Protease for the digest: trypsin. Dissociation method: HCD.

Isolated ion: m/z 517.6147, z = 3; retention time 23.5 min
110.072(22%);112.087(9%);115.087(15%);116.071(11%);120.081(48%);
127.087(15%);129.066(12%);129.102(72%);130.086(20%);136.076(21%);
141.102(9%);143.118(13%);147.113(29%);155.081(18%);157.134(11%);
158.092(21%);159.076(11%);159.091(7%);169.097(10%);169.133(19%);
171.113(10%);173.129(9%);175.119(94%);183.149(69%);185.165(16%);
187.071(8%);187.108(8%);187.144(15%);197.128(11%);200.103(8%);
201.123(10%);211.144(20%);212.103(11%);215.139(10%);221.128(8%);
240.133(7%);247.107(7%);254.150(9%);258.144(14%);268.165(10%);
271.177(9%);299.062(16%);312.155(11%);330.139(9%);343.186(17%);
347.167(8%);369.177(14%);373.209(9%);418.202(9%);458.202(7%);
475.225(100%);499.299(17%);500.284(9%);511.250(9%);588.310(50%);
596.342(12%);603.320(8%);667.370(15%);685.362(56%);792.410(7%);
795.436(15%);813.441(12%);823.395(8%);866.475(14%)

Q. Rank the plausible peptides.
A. {"KVGPVDAAGAPLGAGDR": "99%"}

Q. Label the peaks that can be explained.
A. imm(R-NH3) (112.087), y1-NH3 (158.092), y1 (175.119), internal-AAG (200.103), b2-NH3 (211.144), internal-VGP (254.150), b3-NH3 (268.165), internal-PVD (312.155), y3-NH3 (330.139), y7 2+ (343.186), y3 (347.167), internal-GPVD (369.177), y4 (418.202), y5-NH3 (458.202), y5 (475.225), internal-PVDAAG (511.250), y6 (588.310), b6 (596.342), y7 (685.362), b9 (795.436), b10 (866.475)

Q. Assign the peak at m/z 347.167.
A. m/z: 347.167 | Ion: y3 | Description: the last 3 residues (GDR), charge 1+